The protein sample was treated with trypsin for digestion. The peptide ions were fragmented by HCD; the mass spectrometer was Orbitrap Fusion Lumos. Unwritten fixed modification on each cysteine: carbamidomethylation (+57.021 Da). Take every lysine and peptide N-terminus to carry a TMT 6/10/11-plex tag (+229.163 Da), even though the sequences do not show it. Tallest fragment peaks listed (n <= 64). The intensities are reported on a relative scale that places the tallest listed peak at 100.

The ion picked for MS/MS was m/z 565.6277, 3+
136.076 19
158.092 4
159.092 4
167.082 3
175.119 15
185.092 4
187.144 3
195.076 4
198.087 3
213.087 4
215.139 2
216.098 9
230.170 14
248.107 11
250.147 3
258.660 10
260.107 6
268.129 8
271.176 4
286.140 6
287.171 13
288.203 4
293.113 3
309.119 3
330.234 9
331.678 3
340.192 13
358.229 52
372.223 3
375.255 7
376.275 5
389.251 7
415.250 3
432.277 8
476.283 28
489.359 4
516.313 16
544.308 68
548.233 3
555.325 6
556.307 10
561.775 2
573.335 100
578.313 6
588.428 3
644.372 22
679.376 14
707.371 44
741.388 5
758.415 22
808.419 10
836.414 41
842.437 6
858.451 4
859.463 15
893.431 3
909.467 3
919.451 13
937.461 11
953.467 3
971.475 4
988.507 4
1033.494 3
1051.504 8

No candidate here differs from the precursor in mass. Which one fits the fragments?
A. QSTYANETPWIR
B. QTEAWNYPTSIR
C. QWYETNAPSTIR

Selected: C, QWYETNAPSTIR. Matches among the b and y ions: 3 for A, 6 for B and 16 for C.

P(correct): 0.99
Assignments: {"573.335": "y5", "544.308": "b2", "358.229": "b1", "707.371": "b3", "836.414": "b4", "476.283": "y4", "758.415": "y7", "644.372": "y6", "136.076": "imm. Y", "516.313": "a2", "175.119": "y1", "859.463": "y8", "679.376": "a3", "230.170": "whole tag", "919.451": "b5-H2O", "287.171": "y5++", "937.461": "b5", "808.419": "a4", "556.307": "y5-NH3", "216.098": "internal TN", "330.234": "a1", "1051.504": "b6", "268.129": "internal PST-H2O", "389.251": "y3", "842.437": "y8-NH3", "555.325": "y5-H2O", "286.140": "internal PST", "741.388": "y7-NH3", "988.507": "y9", "288.203": "y2", "158.092": "y1-NH3", "971.475": "y9-NH3", "271.176": "y2-NH3", "159.092": "imm. W", "185.092": "internal PS", "293.113": "internal YE", "167.082": "internal PS-H2O", "198.087": "internal TN-H2O", "372.223": "y3-NH3", "187.144": "internal TI-CO", "1033.494": "b6-H2O", "909.467": "a5", "215.139": "internal TI"}